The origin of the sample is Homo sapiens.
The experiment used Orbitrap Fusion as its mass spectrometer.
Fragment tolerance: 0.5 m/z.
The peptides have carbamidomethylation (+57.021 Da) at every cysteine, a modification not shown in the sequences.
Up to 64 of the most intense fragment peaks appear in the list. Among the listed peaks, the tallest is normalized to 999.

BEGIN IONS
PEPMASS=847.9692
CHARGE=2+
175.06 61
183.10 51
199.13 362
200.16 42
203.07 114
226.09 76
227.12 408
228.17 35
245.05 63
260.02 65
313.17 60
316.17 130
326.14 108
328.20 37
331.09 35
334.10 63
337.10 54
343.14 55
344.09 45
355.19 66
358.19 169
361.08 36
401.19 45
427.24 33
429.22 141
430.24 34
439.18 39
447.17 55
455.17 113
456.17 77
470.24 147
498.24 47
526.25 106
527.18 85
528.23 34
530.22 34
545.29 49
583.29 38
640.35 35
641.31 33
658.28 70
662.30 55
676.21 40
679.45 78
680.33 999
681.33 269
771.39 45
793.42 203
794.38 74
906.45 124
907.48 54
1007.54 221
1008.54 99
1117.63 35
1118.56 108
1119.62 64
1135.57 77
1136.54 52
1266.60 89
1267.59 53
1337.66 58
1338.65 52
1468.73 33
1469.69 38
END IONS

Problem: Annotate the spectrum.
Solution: a2 at 199.13, y2 at 226.09, b2 at 227.12, y3-18 at 337.10, y3 at 355.19, b3 at 358.19, a4 at 401.19, b4 at 429.22, b4 M+1 at 430.24, y4 at 470.24, y5 at 583.29, y6-18 at 662.30, y6 at 680.33, y6 M+1 at 681.33, b7-18 at 771.39, y7 at 793.42, y7 M+1 at 794.38, y8 at 906.45, y8 M+1 at 907.48, y9 at 1007.54, y9 M+1 at 1008.54, y10-18 at 1117.63, y10-17 at 1118.56, y10-17 M+1 at 1119.62, y10 at 1135.57, y10 M+1 at 1136.54, y11 at 1266.60, y11 M+1 at 1267.59, y12 at 1337.66, y12 M+1 at 1338.65, y13 at 1468.73, b13 at 1469.69

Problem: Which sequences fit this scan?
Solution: LIMAMQTLIPIDEAK[Label:13C(6)15N(2)] (prob. 99%)